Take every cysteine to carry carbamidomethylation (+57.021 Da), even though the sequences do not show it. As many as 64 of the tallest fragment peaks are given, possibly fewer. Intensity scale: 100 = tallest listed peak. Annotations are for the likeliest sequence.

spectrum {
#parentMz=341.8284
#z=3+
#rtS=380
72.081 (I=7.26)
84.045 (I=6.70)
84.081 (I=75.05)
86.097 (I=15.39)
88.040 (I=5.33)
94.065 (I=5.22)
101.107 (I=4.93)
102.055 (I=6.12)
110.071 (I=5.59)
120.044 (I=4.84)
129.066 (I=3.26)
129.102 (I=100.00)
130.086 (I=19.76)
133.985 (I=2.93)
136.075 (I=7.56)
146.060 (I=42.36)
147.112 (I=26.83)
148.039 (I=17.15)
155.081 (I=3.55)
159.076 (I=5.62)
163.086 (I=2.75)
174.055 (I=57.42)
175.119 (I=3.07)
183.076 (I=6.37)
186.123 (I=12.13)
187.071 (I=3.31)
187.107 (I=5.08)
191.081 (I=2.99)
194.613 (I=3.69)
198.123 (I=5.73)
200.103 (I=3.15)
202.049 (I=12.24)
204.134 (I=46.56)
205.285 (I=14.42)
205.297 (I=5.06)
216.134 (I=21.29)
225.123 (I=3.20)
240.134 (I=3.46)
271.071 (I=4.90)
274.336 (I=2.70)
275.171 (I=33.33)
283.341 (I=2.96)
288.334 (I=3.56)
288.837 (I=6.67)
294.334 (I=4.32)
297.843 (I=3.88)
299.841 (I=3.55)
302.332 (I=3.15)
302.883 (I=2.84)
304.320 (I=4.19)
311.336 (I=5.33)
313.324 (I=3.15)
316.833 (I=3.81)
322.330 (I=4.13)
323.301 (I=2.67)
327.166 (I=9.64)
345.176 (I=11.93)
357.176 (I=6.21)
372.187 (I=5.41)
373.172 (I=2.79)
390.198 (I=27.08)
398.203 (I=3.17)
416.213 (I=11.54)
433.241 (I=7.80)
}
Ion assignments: y1 = 147.112, y2 = 204.134, y3 = 275.171, y4 = 390.198, b2 = 216.134, b3 = 345.176, b4 = 416.213, y1-H2O = 129.102, y1-NH3 = 130.086, y2-H2O = 186.123, y2-NH3 = 187.107, y4-H2O = 372.187, y4-NH3 = 373.172, b2-H2O = 198.123, b3-H2O = 327.166, b4-H2O = 398.203, Imm-E-H2O = 84.045, Imm-K-NH3 = 84.081, Imm-D = 88.040, Imm-K = 101.107, Imm-E = 102.055
Matches: {"SKEAW[+31.9898]DAGK": "90%"}
Precursor error: -3.4 ppm | Bond coverage: 7 of 8 | Taxon: Mus musculus

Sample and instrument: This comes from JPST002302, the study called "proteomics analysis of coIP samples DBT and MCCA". The sample material stems from Mus musculus. Sample conditions: genotype: wild type; treatment: IgG control pull-down. Cleaved with trypsin. Which instrument and fragmentation? Q Exactive and HCD.